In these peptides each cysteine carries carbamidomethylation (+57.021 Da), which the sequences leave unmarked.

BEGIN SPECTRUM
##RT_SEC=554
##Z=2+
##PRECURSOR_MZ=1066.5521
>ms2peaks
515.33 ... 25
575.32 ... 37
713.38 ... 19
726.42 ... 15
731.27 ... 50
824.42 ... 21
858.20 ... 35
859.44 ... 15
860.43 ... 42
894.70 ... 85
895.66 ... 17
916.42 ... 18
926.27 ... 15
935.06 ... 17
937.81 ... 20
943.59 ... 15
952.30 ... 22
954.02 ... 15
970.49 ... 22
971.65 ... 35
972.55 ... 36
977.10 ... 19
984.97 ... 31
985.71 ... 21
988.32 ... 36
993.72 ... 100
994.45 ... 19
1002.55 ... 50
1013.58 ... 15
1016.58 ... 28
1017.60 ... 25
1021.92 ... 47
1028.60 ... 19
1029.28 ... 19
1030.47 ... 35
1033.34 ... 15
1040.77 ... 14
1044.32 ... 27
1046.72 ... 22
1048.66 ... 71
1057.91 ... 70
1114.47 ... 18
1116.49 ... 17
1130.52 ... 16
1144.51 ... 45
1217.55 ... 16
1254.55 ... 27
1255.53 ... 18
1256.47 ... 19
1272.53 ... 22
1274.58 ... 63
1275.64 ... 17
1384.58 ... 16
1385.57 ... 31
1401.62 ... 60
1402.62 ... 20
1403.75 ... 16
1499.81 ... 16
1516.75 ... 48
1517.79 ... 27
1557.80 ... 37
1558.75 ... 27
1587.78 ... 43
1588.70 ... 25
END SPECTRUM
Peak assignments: 575.32: y_5, 731.27: y_7 +GV, 860.43: y_8 +E, 988.32: y_9 +Q, 1116.49: y_10 +K, 1217.55: y_11 +T, 1274.58: y_12 +G, 1516.75: y_14 +NQ, 1587.78: y_15 +A, 894.70: y_17²⁺ +TV, 1002.55: y_19²⁺ +TD, 1016.58: b_10, 1144.51: b_11 +K, 1272.53: b_12 +Q, 1401.62: b_13 +E, 1557.80: b_15 +GV, 970.49: y_9-H2O, 1254.55: b_12-H2O, 1384.58: b_13-NH3, 713.38: y_7-H2O or b_7-NH3, 1275.64: y_12+i, 1517.79: y_14+i, 1558.75: b_15+i, 1588.70: y_15+i
Shortlist: {"KTDTVANQGTKQEGVSNQVK": "99%"}
Chemical formula: C87H150N28O34; Calculated mass: 2131.0869 Da; Precursor mass error: +1.3 ppm; Intensity explained: 45%; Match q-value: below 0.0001; Source protein: Ribosome-binding protein 1 (Rrbp1, Q99PL5); Location: 742-761; Measured neutral mass: 2131.090 Da; Order not fixed by the main ion series: T2-D3, T4-V5, N7-Q8, G14-V15, S16-K20

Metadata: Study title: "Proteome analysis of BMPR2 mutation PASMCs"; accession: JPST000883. Biological source: Mus musculus. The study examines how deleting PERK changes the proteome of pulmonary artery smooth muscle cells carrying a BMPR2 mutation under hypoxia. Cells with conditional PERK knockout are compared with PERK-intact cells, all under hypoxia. Sample conditions: material: pulmonary artery smooth muscle cells; genotype: BMPR2 mutant, PERK conditional knockout; treatment: hypoxia. Digestion: trypsin. The instrument in this experiment was Orbitrap Fusion ETD. The fragment scans are low resolution (about ±0.5 m/z).